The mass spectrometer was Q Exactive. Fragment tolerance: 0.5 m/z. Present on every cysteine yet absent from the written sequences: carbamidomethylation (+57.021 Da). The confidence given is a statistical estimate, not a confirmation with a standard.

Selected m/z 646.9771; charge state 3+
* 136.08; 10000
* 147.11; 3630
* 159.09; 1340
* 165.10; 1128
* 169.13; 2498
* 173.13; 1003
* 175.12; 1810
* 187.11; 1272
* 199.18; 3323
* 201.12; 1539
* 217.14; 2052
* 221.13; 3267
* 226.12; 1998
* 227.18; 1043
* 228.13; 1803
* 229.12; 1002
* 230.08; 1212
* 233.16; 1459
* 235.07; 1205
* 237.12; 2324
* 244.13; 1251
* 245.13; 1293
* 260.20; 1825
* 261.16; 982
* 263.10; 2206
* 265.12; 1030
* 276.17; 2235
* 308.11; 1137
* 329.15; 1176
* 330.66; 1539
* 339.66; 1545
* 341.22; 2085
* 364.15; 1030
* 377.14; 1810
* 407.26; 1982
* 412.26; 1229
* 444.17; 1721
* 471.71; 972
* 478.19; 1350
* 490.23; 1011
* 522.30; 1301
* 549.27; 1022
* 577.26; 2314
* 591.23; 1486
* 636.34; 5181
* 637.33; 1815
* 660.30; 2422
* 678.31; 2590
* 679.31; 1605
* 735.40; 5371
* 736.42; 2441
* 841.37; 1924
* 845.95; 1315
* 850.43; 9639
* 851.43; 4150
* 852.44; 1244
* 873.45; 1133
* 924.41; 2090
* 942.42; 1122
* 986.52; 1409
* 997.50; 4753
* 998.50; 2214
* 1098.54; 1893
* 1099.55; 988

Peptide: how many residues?
Residues: 17.

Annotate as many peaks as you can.
175.12 → y1
942.42 → y7
1098.54 → y9
228.13 → b2
841.37 → b8
997.50 → b10
341.22 → y3-H3PO4
924.41 → y7-H2O
244.13 → y2-H3PO4 or b4(2+)
998.50 → b10 iso1
1099.55 → y9 iso1

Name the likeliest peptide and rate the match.
VKQMGAEPGVQVEFPS(+79.97)R (prob. 0.98)

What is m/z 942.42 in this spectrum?
You are looking at y7 at m/z 942.42, which corresponds to the last 7 residues (QVEFPSR), charge 1+.

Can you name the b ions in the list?
b2, b8 and b10.

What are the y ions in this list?
y1, y7 and y9.